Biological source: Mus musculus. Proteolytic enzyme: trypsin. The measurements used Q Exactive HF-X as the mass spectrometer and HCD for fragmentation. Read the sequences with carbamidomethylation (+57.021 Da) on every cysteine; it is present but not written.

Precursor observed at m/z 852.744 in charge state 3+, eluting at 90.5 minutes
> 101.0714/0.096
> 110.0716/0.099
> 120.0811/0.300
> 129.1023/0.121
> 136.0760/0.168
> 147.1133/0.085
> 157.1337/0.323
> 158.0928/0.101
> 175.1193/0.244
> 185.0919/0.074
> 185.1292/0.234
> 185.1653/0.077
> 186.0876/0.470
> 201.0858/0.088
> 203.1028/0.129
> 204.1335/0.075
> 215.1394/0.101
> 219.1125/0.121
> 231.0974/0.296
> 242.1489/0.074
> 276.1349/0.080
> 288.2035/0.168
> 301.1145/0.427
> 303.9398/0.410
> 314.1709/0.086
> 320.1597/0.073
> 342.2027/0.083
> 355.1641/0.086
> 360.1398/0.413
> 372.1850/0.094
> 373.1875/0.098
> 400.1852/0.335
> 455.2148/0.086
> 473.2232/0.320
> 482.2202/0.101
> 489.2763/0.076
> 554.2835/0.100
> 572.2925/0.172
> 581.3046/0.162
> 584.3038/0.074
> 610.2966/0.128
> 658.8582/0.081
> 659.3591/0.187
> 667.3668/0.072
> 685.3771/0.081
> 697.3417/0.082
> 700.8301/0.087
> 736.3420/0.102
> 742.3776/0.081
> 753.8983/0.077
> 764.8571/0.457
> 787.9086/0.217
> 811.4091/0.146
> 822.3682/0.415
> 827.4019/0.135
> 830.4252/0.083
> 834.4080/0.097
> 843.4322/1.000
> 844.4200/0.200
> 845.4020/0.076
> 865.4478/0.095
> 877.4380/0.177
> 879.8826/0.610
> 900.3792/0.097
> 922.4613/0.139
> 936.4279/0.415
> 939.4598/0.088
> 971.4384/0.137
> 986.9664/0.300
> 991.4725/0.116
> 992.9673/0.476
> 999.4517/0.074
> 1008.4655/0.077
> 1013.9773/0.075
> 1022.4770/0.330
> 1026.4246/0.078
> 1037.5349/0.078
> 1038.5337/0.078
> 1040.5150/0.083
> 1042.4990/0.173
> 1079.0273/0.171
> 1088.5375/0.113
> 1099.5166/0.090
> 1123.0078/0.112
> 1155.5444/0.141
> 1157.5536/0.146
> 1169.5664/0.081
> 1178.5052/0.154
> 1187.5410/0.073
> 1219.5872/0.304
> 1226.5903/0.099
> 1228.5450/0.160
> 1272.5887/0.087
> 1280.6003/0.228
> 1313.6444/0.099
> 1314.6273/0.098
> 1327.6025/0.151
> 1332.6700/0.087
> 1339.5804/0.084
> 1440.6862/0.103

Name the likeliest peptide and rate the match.
NADVIAGFDGGVIVEQGNHDELMR
Confidence in the match: 99%
Runners-up: nothing close

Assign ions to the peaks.
186.0876 b2, 301.1145 b3, 400.1852 b4, 1022.4770 y19^2, 120.0811 Imm-F, 986.9664 y18^2, 175.1193 y1, 1079.0273 y20^2, 1228.5450 y10, 1327.6025 y11, 971.4384 y8, 827.4019 y15^2, 1440.6862 y12, 158.0928 a2, 110.0716 Imm-H, 101.0714 Imm-Q, 1099.5166 y9, 342.2027 internal IVE, 276.1349 internal AGF, 1013.9773 y19-NH3^2, 242.1489 internal IAG, 584.3038 b6, 999.4517 b11-H2O
Apparently also in the isolation window: ALENDADCSHLLPMNPNDGSLFK (3+), giving 147.1133 y1, 185.1292 b2, 314.1709 b3, 877.4380 y8, 1219.5872 y11, 1332.6700 y12